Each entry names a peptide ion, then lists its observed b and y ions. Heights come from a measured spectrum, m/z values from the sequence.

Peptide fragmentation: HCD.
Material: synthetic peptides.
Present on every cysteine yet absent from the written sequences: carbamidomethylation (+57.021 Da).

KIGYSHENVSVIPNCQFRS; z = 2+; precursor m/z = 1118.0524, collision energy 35
242.1863(0.06) b2
537.2780(0.05) y4
549.3031(0.05) b5
686.3621(0.06) b6
815.4046(0.09) b7
908.4043(1.00) y7
929.4476(0.06) b8
997.4629(0.06) y17^2
1021.4884(0.25) y8
1028.5160(0.07) b9
1120.5568(0.13) y9
1207.5889(0.35) y10
1214.6165(0.05) b11
1306.6572(0.07) y11
1327.7004(0.10) b12
1420.7002(0.12) y12

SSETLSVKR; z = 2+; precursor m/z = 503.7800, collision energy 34
175.0713(0.23) b2
175.1190(1.00) y1
352.2267(0.25) y6^2
405.1616(0.31) b4
416.7480(0.39) y7^2
460.2640(0.23) y8^2
489.3144(0.83) y4
602.3984(0.74) y5
703.4461(0.83) y6
832.4887(0.34) y7

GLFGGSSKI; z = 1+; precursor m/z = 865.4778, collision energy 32
171.1128(0.10) b2
260.1969(0.66) y2
318.1812(0.16) b3
347.2289(0.56) y3
375.2027(0.14) b4
432.2242(0.16) b5
434.2609(0.44) y4
491.2824(0.65) y5
519.2562(0.24) b6
548.3038(0.98) y6
606.2882(0.17) b7
695.3723(1.00) y7
734.3832(0.34) b8
808.4564(0.09) y8

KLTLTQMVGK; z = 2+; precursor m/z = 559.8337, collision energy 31
147.1128(0.10) y1
204.1343(0.40) y2
242.1863(0.21) b2
303.2027(0.14) y3
343.2340(0.04) b3
434.2432(0.12) y4
456.3181(0.04) b4
557.3657(0.02) b5
562.3018(0.06) y5
663.3494(0.27) y6
685.4243(0.09) b6
776.4335(0.22) y7
816.4648(0.15) b7
877.4811(1.00) y8
915.5332(0.12) b8
972.5547(0.07) b9
990.5652(0.48) y9

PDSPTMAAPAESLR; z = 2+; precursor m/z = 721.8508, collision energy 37
175.1190(0.18) y1
213.0870(0.57) b2
288.2030(0.02) y2
300.1190(0.40) b3
375.2350(0.19) y3
397.1718(0.03) b4
498.2195(0.04) b5
504.2776(0.03) y4
572.2950(0.02) y11^2
575.3148(0.04) y5
629.2599(0.02) b6
672.3675(1.00) y6
700.2971(0.01) b7
743.4046(0.66) y7
771.3342(0.01) b8
814.4418(0.87) y8
945.4822(0.54) y9
1046.5299(0.39) y10
1143.5826(0.58) y11
1230.6147(0.20) y12
1345.6416(0.13) y13

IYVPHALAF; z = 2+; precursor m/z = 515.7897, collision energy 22
166.0863(0.30) y1
237.1234(0.14) y2
277.1547(0.81) b2
341.1896(0.02) b6^2
376.2231(0.16) b3
377.7159(0.03) y7^2
397.7316(0.05) b7^2
421.2445(0.01) y4
433.2502(0.14) b8^2
459.2476(0.02) y8^2
558.3035(0.07) y5
610.3348(0.01) b5
655.3562(0.67) y6
681.3719(0.06) b6
754.4246(1.00) y7
794.4559(0.15) b7
865.4930(0.26) b8
917.4880(0.37) y8

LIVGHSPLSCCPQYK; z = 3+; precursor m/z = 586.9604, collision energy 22
147.1128(0.02) y1
227.1754(0.15) b2
348.1627(0.01) y5^2
352.7081(0.01) b7^2
409.2502(0.01) b8^2
428.1780(0.03) y6^2
452.7662(0.02) b9^2
471.6940(0.04) y7^2
535.2875(0.09) y4
688.8079(0.04) y11^2
695.3181(0.06) y5
717.3187(0.07) y12^2
766.8528(1.00) y13^2
817.4930(0.04) b8
823.3949(0.09) y14^2
855.3488(0.07) y6
942.3808(0.09) y7
1152.5176(0.02) y9

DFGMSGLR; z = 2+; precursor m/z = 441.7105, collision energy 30
175.1190(0.06) y1
263.1026(0.13) b2
282.1521(0.01) y5^2
288.2030(0.01) y2
320.1241(0.14) b3
345.2245(0.05) y3
384.1971(0.01) y7^2
432.2565(0.26) y4
563.2970(0.12) y5
620.3185(1.00) y6
767.3868(0.01) y7

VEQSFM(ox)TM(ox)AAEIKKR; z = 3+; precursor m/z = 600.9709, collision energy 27
175.1190(0.09) y1
229.1183(0.60) b2
272.7001(0.02) y4^2
303.2139(0.05) y2
337.2214(0.02) y5^2
357.1768(0.13) b3
372.7400(0.02) y6^2
408.2585(0.03) y7^2
431.3089(0.06) y3
444.2089(0.03) b4
481.7762(0.04) y8^2
532.3000(0.19) y9^2
544.3929(0.07) y4
605.8177(0.25) y10^2
673.4355(0.05) y5
679.3520(0.33) y11^2
722.8680(0.94) y12^2
744.4727(0.06) y6
786.8973(1.00) y13^2
815.5098(0.08) y7
851.4186(0.31) y14^2
962.5452(0.02) y8
1063.5929(0.04) y9
1210.6283(0.01) y10

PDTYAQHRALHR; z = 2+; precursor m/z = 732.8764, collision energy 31
175.1190(0.22) y1
312.1779(0.02) y2
314.1347(0.03) b3
425.2619(0.02) y3
459.2625(0.02) y7^2
494.7810(0.01) y8^2
496.2990(0.04) y4
576.3127(0.02) y9^2
626.8365(1.00) y10^2
645.8206(0.03) b11^2
684.3500(0.02) y11^2
789.4590(0.01) y6
969.4537(0.02) b8
1153.5748(0.03) b10
1290.6338(0.18) b11

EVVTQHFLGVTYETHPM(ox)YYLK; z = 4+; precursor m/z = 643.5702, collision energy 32
147.1128(0.67) y1
229.1183(0.47) b2
260.1969(0.28) y2
423.2602(0.13) y3
534.7628(0.25) y8^2
599.2841(0.17) y9^2
672.3292(0.43) y16^3
680.8157(0.30) y10^2
731.3396(0.73) y11^2
748.6980(0.26) y18^3
781.7208(0.22) y19^3
809.3845(0.54) y13^2
830.4117(1.00) y6
841.4203(0.12) b7
865.9266(0.38) y14^2
939.4608(0.41) y15^2
967.4706(0.25) y7
1007.9902(0.26) y16^2
1068.5183(0.17) y8

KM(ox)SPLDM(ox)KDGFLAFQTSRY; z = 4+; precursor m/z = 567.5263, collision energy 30
182.0812(1.00) y1
263.6346(0.04) y4^2
276.1376(0.21) b2
327.6639(0.05) y5^2
338.1823(0.04) y2
363.1697(0.11) b3
401.1981(0.13) y6^2
425.2143(0.25) y3
460.2224(0.02) b4
526.2620(0.94) y4
527.2573(0.21) y13^3
539.7490(0.03) b9^2
573.3065(0.12) b5
641.7939(0.41) b11^2
654.3206(0.65) y5
688.3334(0.11) b6
698.3360(0.38) b12^2
733.8546(0.60) b13^2
801.3890(0.26) y6
807.3887(0.08) b14^2
835.3688(0.05) b7
872.4261(0.09) y7

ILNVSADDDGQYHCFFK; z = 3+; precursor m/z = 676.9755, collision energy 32
147.1128(0.28) y1
221.1284(0.29) y3^2
227.1754(0.76) b2
294.1812(0.23) y2
301.1438(0.11) y4^2
341.2183(0.62) b3
441.2496(0.17) y3
515.2342(0.10) y7^2
543.7449(0.27) y8^2
601.2803(0.63) y4
658.7719(0.32) y10^2
716.2853(0.25) y11^2
738.3392(0.48) y5
751.8039(0.45) y12^2
795.3199(1.00) y13^2
844.8541(0.25) y14^2
901.4025(0.43) y6
901.8755(0.21) y15^2
1086.4825(0.46) y8
1201.5095(0.29) y9
1316.5365(0.26) y10
1431.5634(0.24) y11
1502.6005(0.14) y12
1589.6326(0.35) y13